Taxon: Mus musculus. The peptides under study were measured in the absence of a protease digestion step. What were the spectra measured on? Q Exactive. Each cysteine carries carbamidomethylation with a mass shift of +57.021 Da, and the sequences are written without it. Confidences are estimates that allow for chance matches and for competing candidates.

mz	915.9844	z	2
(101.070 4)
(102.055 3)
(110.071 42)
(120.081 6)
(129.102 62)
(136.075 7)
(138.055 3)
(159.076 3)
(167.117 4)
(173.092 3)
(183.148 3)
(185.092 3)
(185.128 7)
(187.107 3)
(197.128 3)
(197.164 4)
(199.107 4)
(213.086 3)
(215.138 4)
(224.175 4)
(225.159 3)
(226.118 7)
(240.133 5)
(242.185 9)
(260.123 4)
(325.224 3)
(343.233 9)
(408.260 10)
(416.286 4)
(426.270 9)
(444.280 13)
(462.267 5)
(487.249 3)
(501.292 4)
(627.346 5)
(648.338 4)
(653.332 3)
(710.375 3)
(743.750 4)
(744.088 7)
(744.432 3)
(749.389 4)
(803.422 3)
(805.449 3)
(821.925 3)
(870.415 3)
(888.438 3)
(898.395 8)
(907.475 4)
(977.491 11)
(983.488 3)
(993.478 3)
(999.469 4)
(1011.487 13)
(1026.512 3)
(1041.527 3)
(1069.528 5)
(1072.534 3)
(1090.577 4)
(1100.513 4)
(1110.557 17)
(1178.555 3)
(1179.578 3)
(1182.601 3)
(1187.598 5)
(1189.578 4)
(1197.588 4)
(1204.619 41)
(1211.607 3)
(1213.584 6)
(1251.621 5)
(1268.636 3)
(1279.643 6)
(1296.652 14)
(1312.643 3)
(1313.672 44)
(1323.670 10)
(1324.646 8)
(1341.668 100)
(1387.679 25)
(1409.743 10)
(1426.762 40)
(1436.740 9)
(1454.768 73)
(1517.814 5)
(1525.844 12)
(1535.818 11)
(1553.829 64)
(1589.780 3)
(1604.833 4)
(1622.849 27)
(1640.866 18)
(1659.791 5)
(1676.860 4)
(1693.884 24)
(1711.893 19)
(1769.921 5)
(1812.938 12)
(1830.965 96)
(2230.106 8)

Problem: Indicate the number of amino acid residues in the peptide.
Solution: Length: 17 residues.

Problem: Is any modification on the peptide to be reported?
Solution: No, nothing to report.

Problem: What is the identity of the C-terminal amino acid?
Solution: That is threonine (T).

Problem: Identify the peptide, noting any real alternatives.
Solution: KLTTPTYGDLNHLVSAT (confidence 0.99)

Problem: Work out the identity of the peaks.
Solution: [(102.055, "y1-H2O"), (110.071, "immonium H"), (136.075, "immonium Y"), (159.076, "int(SA)"), (173.092, "y2-H2O"), (187.107, "int(VS)"), (197.128, "int(LT-H2O)"), (199.107, "int(TP)"), (215.138, "int(LT)"), (224.175, "b2-H2O"), (225.159, "b2-NH3"), (242.185, "b2"), (260.123, "y3-H2O"), (325.224, "b3-H2O"), (343.233, "b3"), (416.286, "a4"), (426.270, "b4-H2O"), (444.280, "b4"), (627.346, "y6"), (805.449, "b7"), (907.475, "prec-NH3^2+"), (977.491, "b9"), (1026.512, "y10"), (1090.577, "b10"), (1187.598, "b11-NH3"), (1189.578, "y11"), (1204.619, "b11"), (1323.670, "b12-H2O"), (1324.646, "b12-NH3"), (1341.668, "b12"), (1387.679, "y13"), (1426.762, "a13"), (1436.740, "b13-H2O"), (1454.768, "b13"), (1535.818, "b14-H2O"), (1553.829, "b14"), (1589.780, "y15"), (1622.849, "b15-H2O"), (1640.866, "b15"), (1693.884, "b16-H2O"), (1711.893, "b16"), (1830.965, "prec")]

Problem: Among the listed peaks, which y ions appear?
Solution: y6, y10, y11, y13 and y15.

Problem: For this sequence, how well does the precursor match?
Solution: m/z (calc) = 915.9834; error = +1.0 ppm.

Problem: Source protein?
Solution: Tubulin beta-4A chain (Tubb4a, Q9D6F9), residues 216 to 232 (shared; other genes: 5).